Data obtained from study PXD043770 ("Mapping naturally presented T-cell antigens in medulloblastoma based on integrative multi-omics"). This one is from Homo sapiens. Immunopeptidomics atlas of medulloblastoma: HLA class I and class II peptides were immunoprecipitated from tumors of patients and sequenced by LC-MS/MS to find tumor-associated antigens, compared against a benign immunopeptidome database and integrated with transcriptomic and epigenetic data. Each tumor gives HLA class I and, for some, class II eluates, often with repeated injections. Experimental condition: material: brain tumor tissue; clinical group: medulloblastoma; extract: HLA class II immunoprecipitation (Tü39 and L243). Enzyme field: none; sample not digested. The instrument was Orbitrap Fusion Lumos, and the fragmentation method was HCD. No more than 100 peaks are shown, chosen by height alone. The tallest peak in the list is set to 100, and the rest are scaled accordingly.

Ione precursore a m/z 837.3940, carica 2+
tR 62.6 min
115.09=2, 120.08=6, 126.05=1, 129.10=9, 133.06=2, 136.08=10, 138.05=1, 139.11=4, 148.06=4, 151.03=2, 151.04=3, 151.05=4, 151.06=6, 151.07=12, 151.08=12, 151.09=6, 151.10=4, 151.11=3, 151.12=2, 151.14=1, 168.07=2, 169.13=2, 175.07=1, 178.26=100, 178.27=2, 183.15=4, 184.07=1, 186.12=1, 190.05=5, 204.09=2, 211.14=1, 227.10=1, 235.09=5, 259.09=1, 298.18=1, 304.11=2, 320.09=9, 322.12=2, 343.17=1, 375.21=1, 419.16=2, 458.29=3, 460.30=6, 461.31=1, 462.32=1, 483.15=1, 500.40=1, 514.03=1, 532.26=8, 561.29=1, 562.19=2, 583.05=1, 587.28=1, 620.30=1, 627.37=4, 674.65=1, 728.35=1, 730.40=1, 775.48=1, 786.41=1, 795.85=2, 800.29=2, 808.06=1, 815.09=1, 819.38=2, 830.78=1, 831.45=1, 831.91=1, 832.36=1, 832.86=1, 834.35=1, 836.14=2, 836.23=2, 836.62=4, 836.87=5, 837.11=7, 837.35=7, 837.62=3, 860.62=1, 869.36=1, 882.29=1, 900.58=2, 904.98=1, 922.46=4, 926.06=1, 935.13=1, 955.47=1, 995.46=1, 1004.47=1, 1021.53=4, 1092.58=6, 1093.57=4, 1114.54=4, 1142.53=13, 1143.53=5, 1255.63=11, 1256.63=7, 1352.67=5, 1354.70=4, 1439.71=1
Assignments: {"148.06": "y1 +E", "235.09": "y2 +S", "322.12": "y3 +S", "532.26": "y5 +PL", "922.46": "y8 +RSF", "1021.53": "y9 +V", "1092.58": "y10 +A", "1255.63": "y11 +Y", "1354.70": "y12 +V", "320.09": "b3 +DGM(ox)", "419.16": "b4 +V", "995.46": "b9", "1142.53": "b10 +F", "620.30": "b11 2+ +P", "1352.67": "b12 +L", "1439.71": "b13 +S", "304.11": "y3-H2O", "1114.54": "a10", "298.18": "int. PLS", "120.08": "F immonium", "136.08": "Y immonium", "1143.53": "b10 M+1", "1256.63": "y11 M+1"}
Candidates, best first:
- DGM(ox)VYAVRSFPLSSE | 99%
Modified residues: oxidation on M3
Formula: C73H112N18O25S
Precursor error: -1.9 ppm
Cleavages seen: 11 of 14
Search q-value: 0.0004
Source protein: Cadherin-2 (CDH2, P19022)
Precursor neutral mass: 1672.773 Da